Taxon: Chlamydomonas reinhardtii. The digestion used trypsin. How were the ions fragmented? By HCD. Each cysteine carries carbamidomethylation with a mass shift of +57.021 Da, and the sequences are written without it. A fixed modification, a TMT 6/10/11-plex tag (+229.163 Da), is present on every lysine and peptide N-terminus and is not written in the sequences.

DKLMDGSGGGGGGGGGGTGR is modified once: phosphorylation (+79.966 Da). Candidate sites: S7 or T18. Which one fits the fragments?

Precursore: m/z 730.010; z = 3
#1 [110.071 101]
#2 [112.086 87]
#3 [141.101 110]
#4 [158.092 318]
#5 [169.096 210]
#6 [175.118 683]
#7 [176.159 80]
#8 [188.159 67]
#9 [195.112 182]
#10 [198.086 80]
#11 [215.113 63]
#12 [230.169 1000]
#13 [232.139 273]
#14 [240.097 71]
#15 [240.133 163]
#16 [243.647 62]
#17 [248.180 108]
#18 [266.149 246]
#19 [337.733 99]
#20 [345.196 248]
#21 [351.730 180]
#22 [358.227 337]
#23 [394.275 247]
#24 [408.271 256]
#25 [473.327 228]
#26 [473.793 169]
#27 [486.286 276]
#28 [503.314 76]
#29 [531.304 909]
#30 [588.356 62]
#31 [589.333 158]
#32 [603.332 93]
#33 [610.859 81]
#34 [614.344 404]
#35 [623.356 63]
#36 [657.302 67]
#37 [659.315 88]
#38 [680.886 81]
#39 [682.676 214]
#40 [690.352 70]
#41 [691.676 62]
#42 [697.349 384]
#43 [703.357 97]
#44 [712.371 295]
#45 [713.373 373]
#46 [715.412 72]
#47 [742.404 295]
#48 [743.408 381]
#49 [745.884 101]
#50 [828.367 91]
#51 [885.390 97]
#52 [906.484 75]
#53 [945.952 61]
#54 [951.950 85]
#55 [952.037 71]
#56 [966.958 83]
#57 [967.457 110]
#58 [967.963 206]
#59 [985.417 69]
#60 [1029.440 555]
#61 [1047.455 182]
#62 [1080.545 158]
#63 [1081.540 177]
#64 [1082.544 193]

Localized to T18: DKLMDGSGGGGGGGGGGT[+79.9663]GR. With the modification on T18 there is a fit to b7++ at 603.332 and b12++ at 745.884; with it on S7 there is not.

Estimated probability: 98%
Fragment matches:
ion	m/z
intact tag	230.169
b5++	531.304
y1	175.118
y15-H3PO4	1029.440
prec-H3PO4+++	697.349
y1-NH3	158.092
y2	232.139
b3++	408.271
b1	345.196
b2++	351.730
b4++	473.793
b12++	745.884
y13-H3PO4	885.390
b7++	603.332
y12-H3PO4	828.367
imm R-NH3	112.086
y9-H3PO4	657.302
y2-NH3	215.113